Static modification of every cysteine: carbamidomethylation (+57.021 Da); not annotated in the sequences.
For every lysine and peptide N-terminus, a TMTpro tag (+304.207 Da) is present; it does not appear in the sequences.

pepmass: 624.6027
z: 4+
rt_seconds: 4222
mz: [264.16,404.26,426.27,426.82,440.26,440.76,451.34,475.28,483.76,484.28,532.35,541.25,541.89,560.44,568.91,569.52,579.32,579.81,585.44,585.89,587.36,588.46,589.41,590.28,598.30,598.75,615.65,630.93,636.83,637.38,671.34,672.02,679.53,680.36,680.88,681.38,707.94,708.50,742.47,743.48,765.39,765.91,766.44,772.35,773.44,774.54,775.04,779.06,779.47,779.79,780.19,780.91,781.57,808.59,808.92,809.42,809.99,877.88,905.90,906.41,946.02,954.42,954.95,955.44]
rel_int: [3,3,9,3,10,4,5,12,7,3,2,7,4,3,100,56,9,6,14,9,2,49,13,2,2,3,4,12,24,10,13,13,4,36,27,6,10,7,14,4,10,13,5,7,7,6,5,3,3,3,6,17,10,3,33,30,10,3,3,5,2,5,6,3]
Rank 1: VAIPGHSDYDPYGVLKR (confidence 99%)
Calculated mass: 2494.3829 Da
Error: -0.5 ppm
Share of listed intensity explained: 48%
Bonds covered: 8 of 16
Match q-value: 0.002
Protein: Oligopeptide ABC transporter, periplasmic oligopeptide-binding protein OppA (KY5_5630, A0A291QGG7)
Position in protein: 376-392
Cleavage: one end was not made by the enzyme
Order not shown by the fragments: P4-G5, Y9-D10, P11-R17
Marked peaks: b1 (404.26), b6^2 (440.26), b2 (475.28), b8^2 (541.25), a3 (560.44), y7^2 (568.91), y12^3 (585.44), b3 (588.46), y14^3 (636.83), b10-H2O^2 (671.34), b10^2 (680.36), y9^2 (707.94), b5 (742.47), b5 iso1 (743.48), y10^2 (765.91), y11^2 (808.92)

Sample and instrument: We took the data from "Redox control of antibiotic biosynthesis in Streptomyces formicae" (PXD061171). Species of origin: Streptomyces formicae. Experimental condition: material: whole-cell biomass; medium: SFM agar; time: 5 days growth. enzyme=trypsin. Run on Orbitrap Eclipse, fragmented with CID. Low-resolution MS/MS; allow 0.5 m/z on fragment masses.